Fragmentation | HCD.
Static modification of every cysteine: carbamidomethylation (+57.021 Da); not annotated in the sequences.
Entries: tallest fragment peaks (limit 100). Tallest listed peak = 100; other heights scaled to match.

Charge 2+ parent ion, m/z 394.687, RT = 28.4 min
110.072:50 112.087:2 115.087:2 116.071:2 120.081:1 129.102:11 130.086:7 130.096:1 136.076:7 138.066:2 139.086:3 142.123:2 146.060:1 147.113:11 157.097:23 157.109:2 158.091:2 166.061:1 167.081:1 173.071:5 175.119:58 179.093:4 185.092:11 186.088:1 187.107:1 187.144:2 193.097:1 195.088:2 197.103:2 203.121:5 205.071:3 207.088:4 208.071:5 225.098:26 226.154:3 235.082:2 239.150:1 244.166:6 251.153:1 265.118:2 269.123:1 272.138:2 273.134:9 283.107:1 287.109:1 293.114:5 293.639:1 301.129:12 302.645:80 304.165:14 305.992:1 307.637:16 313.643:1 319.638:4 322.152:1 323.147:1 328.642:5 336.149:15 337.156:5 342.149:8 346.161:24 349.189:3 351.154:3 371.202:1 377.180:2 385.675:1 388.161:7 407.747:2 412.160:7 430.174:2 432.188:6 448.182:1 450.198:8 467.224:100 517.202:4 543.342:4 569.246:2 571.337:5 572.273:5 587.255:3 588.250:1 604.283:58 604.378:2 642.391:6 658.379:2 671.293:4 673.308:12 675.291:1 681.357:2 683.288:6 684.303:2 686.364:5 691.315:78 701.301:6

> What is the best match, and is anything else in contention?
- PSHYER (prob. 95%)

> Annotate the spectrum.
ion	m/z
y1	175.12
y2	304.17
y3	467.22
y4	604.28
y4++	302.65
y5	691.32
y5++	346.16
b2	185.09
b3	322.15
y1-H2O	157.11
y1-NH3	158.09
y3-NH3	450.20
y4-NH3	587.26
y4-H2O++	293.64
y5-H2O	673.31
y5-H2O++	337.16
b2-H2O	167.08
a2	157.10
int(SH-CO)	197.10
int(SH-H2O)	207.09
int(SH)	225.10
int(YE-CO)	265.12
int(HY-CO)	273.13
int(YE)	293.11
int(HY)	301.13
int(SHY)	388.16
int(HYE-H2O)	412.16
int(HYE)	430.17
int(SHYE)	517.20
imm(H)	110.07
imm(R-NH3)	112.09
imm(Y)	136.08

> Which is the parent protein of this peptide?
Pre-mRNA-processing-splicing factor 8 (PRPF8, Q6P2Q9), residues 2253 to 2258.